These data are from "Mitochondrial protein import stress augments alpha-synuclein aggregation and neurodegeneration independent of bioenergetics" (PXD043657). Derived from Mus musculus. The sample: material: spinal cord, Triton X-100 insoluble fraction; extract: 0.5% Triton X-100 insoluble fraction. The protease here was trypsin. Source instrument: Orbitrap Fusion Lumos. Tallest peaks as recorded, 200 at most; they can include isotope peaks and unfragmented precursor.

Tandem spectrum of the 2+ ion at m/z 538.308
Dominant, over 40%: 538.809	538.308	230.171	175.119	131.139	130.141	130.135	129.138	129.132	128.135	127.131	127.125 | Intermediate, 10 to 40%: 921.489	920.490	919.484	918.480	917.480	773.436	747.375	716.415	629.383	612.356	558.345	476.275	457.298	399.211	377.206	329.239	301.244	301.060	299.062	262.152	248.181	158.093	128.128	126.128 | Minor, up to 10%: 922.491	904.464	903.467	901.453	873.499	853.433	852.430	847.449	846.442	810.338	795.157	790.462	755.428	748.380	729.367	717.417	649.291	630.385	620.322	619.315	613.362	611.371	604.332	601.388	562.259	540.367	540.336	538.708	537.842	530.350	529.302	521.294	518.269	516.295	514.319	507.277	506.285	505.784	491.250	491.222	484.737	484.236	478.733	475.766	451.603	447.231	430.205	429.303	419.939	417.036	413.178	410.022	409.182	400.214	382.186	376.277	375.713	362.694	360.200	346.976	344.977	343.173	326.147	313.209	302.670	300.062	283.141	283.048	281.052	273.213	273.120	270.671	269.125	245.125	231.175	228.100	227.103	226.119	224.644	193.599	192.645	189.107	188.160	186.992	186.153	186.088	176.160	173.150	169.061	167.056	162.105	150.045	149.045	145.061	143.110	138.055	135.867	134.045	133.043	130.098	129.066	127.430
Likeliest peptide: (+229.16)-VQTASGQR 99%
PTMs: a TMT 6/10/11-plex tag on the N-terminus; Calculated mass: 1074.5985 Da; Bond coverage: 7 of 7; Protein: Neurocan core protein (Ncan, P55066); Precursor neutral mass: 1074.601 Da; Order taken from the database: none
Ions assigned:
  126.13 tag reporter
  127.13 tag reporter
  127.13 tag reporter
  128.13 tag reporter
  128.14 tag reporter
  129.13 tag reporter
  129.14 tag reporter
  130.14 tag reporter
  130.14 tag reporter
  131.14 tag reporter
  158.09 y1-NH3
  175.12 y1
  230.17 whole tag
  231.18 whole tag iso1
  273.12 int. SGQ
  301.24 a1
  329.24 b1
  343.17 y3-NH3
  360.20 y3
  429.30 a2
  430.21 y4-NH3
  447.23 y4
  457.30 b2
  518.27 y5
  529.30 precursor-H2O(2+)
  530.35 a3
  538.31 precursor(2+)
  538.81 precursor(2+) iso1
  540.34 b3-H2O
  558.35 b3
  601.39 a4
  611.37 b4-H2O
  612.36 b4-NH3
  613.36 b4-NH3 iso1
  619.32 y6
  620.32 y6 iso1
  629.38 b4
  630.39 b4 iso1
  716.42 b5
  717.42 b5 iso1
  729.37 y7-H2O
  747.38 y7
  748.38 y7 iso1
  755.43 b6-H2O
  773.44 b6